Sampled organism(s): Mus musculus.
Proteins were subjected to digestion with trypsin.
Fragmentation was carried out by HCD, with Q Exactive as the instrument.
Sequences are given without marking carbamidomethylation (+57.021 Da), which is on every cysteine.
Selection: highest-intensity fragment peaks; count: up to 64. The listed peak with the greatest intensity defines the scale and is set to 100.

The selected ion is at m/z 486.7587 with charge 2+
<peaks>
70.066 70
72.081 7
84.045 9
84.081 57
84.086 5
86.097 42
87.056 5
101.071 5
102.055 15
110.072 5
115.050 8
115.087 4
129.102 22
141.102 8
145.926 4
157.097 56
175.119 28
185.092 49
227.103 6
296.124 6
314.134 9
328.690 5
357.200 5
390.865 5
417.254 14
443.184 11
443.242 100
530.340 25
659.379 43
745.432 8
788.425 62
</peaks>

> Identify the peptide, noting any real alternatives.
SPEEIK(gg)R (0.99)

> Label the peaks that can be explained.
175.119,y1
417.254,y2
530.340,y3
659.379,y4
788.425,y5
443.242,y6++
185.092,b2
314.134,b3
296.124,b3-H2O
157.097,a2
227.103,int(PE)
70.066,immonium P
84.045,immonium E-H2O
86.097,immonium L/I
102.055,immonium E